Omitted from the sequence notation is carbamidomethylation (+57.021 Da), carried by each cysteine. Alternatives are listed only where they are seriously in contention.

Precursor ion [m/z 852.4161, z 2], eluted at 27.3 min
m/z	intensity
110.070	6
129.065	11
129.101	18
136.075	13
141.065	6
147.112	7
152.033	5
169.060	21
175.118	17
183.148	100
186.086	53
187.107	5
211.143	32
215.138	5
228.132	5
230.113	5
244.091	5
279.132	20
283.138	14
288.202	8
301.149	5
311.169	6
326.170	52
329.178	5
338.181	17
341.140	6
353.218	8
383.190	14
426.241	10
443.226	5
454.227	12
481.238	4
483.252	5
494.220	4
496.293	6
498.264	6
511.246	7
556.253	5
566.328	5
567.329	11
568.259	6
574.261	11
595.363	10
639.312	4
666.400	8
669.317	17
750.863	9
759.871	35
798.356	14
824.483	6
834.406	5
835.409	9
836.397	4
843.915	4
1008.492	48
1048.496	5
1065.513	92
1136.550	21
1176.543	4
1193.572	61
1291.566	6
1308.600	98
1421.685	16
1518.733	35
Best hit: GQPIDGAGPIETTEYR [almost certain, 99%]
Chemical formula: C73H114N20O27
Precursor error: +0.8 ppm
Cleavages seen: 11 of 15
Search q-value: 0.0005
Cleavage: one end was not made by the enzyme
Order taken from the database: G1-Q2, G6-A7, P9-I10, T13-E14
Assignments:
* 129.065 = internal-GA
* 136.075 = imm. Y
* 169.060 = b2-17
* 175.118 = y1
* 183.148 = internal-PI-28
* 186.086 = b2
* 211.143 = internal-PI
* 244.091 = internal-DGA
* 283.138 = b3
* 326.170 = internal-PID
* 338.181 = y2
* 383.190 = internal-PIDG
* 454.227 = internal-QPID
* 483.252 = a5
* 494.220 = b5-17
* 511.246 = b5
* 639.312 = b7
* 669.317 = y5
* 750.863 = y14-18^2+
* 759.871 = y14^2+
* 798.356 = y6
* 1008.492 = y8
* 1048.496 = y9-17
* 1065.513 = y9
* 1136.550 = b12
* 1176.543 = y11-17
* 1193.572 = y11
* 1291.566 = y12-17
* 1308.600 = y12
* 1421.685 = y13
* 1518.733 = y14

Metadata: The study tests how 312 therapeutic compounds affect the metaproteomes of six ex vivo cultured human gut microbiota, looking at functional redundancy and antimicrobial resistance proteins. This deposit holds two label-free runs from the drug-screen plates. Ex vivo fecal microbiota cultured with drugs; proteins trypsin-digested; label-free nanoLC-MS/MS on C18 tip column, 1 h gradient, Orbitrap Exploris 480, DDA top-15 HCD. Experimental condition: organism: human gut metagenome; material: feces (ex vivo cultured gut microbiota). Digested with trypsin. Tandem mass spectra were obtained on Orbitrap Exploris 480 by means of HCD fragmentation.